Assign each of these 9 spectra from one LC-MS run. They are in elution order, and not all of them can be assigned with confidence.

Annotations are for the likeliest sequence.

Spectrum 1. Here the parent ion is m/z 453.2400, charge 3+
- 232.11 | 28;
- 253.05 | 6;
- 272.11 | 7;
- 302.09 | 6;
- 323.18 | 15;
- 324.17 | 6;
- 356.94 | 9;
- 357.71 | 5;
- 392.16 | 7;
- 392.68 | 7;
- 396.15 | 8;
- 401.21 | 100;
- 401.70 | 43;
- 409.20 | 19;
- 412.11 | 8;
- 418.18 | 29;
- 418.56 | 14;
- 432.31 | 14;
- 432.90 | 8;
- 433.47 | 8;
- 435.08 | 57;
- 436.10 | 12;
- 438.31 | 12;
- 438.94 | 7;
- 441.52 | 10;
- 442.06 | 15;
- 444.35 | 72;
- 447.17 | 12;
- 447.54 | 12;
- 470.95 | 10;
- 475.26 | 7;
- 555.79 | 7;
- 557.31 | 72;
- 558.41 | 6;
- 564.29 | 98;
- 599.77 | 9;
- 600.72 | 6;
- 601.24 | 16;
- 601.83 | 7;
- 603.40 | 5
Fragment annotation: none made
Call: no reliable match

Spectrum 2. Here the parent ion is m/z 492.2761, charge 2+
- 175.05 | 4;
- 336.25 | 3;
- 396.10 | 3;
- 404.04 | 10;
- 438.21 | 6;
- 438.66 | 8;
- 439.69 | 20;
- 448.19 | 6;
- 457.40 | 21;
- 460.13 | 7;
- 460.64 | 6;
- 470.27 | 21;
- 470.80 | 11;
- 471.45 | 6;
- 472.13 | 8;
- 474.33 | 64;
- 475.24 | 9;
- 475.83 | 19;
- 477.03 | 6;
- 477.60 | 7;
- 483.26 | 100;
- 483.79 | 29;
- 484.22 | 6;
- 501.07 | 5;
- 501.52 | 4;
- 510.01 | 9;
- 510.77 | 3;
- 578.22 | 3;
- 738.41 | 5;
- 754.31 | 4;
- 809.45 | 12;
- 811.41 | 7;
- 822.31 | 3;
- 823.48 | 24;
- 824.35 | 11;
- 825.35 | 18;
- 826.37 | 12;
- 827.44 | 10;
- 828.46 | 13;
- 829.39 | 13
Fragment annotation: {"483.26": "prec-H2O^2+", "809.45": "b6", "738.41": "b5", "175.05": "y1", "578.22": "y6"}
Call: (tmtpro)-TGSSTAR (40%); else other (60%)

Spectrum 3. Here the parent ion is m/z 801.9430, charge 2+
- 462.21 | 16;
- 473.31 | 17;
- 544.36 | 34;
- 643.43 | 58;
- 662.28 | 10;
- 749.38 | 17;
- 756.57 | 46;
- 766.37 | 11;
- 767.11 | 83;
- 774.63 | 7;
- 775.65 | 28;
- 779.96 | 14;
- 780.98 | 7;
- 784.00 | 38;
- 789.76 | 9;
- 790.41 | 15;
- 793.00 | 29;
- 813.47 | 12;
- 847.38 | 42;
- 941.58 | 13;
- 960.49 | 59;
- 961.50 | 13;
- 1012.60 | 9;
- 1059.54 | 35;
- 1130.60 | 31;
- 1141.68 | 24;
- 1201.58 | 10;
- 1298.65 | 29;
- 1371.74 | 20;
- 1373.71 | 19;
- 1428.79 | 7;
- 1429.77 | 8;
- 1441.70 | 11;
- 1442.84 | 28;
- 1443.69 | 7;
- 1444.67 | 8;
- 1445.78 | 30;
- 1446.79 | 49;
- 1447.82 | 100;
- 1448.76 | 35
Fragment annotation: none made
Call: no confident match

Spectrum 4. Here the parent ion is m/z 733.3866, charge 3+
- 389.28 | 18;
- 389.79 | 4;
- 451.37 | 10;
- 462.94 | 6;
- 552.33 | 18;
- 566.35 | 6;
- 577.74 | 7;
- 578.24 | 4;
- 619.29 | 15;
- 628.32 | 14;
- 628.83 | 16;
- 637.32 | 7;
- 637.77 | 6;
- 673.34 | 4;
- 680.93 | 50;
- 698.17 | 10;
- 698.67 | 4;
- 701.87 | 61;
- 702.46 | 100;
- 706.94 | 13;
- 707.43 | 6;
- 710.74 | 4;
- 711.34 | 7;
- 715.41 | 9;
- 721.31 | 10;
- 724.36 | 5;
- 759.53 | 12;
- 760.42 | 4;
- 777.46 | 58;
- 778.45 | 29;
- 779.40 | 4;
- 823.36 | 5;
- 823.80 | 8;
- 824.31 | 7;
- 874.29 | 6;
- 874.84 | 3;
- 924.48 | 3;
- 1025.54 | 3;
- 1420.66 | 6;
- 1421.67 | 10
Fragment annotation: none made
Call: no reliable match

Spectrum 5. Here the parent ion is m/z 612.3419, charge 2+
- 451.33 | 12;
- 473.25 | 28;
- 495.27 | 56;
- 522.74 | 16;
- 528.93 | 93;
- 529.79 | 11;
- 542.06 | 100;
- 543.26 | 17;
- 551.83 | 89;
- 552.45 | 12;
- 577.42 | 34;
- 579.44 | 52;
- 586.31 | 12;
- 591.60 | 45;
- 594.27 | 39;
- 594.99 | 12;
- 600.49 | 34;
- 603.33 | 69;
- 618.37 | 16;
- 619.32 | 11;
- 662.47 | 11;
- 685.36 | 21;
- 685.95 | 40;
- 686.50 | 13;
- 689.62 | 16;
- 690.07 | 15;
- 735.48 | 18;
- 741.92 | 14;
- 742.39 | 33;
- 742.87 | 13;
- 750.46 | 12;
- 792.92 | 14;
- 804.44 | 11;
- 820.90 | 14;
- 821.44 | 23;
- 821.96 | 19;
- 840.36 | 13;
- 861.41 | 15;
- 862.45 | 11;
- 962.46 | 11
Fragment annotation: none made
Call: no peptide assigned

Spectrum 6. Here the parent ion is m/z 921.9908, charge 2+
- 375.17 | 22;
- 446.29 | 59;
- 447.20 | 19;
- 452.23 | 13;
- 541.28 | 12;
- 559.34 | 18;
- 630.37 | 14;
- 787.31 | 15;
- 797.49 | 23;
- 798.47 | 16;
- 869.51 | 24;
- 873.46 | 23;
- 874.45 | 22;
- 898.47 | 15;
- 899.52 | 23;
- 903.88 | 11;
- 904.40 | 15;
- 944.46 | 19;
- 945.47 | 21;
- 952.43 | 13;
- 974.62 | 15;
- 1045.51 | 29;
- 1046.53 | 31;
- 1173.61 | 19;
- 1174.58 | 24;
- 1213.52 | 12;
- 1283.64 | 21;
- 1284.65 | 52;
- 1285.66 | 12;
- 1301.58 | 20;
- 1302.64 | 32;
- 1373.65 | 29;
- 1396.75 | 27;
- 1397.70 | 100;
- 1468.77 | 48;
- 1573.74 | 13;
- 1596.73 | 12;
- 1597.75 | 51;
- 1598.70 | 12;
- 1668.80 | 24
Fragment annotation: none made
Call: none found

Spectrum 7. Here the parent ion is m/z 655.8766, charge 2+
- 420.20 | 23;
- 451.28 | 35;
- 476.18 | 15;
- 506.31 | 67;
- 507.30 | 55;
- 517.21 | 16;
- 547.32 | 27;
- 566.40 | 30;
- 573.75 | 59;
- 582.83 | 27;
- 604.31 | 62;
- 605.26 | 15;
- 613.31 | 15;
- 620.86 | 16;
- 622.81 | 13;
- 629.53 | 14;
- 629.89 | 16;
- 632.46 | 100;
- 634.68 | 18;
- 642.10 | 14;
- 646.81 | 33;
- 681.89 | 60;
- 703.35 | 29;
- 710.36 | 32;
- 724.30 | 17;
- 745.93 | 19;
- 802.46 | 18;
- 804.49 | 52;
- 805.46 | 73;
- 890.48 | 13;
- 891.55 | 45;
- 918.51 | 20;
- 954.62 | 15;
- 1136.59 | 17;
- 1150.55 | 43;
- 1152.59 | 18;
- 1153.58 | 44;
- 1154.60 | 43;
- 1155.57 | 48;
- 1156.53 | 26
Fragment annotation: none made
Call: unknown

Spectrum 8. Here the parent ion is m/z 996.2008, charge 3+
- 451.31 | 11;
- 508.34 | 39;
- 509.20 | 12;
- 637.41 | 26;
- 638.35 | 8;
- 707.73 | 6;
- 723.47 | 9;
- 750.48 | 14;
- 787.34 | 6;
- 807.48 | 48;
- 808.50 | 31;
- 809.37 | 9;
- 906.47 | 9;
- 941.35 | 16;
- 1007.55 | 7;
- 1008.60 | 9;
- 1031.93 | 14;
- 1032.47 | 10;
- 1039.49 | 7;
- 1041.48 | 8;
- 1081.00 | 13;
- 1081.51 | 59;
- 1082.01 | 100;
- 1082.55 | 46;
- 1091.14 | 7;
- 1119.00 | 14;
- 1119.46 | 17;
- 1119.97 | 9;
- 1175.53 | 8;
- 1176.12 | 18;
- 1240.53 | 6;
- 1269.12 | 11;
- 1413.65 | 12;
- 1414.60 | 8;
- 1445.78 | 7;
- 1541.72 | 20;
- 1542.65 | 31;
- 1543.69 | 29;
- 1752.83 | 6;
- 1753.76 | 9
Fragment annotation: none made
Call: not identified

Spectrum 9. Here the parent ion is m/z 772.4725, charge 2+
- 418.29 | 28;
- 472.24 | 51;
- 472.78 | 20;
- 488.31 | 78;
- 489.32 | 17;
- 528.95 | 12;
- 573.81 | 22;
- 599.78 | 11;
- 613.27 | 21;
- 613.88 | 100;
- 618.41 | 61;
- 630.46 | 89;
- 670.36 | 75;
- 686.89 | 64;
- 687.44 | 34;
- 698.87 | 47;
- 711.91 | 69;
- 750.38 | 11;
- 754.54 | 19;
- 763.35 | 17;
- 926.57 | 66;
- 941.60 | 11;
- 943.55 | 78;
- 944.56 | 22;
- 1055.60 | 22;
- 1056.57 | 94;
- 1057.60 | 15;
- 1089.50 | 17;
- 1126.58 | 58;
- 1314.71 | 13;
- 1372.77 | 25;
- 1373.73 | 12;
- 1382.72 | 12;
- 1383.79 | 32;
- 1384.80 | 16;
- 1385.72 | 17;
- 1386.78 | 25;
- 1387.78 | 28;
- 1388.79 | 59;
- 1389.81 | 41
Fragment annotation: {"1056.57": "b7", "488.31": "y4", "926.57": "y8", "618.41": "b3", "1126.58": "y10", "687.44": "a4", "418.29": "b1", "1055.60": "y9", "489.32": "b2", "763.35": "prec-H2O^2+", "1057.60": "b7 isotope", "941.60": "b6"}
Call: (tmtpro)-LAEPLLDVTIR (90%)
Mods: a TMTpro tag on the N-terminus
Chemical formula: C64[13C]7H123N15[15N]2O20
Bond coverage: 5 of 10

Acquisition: Source species: Streptomyces formicae. Experimental condition: material: whole-cell biomass; medium: SFM agar; time: 5 days growth. Proteins were subjected to digestion with trypsin. Spectra from Orbitrap Eclipse, fragmentation method CID. MS2 resolution: low (0.5 m/z tolerance).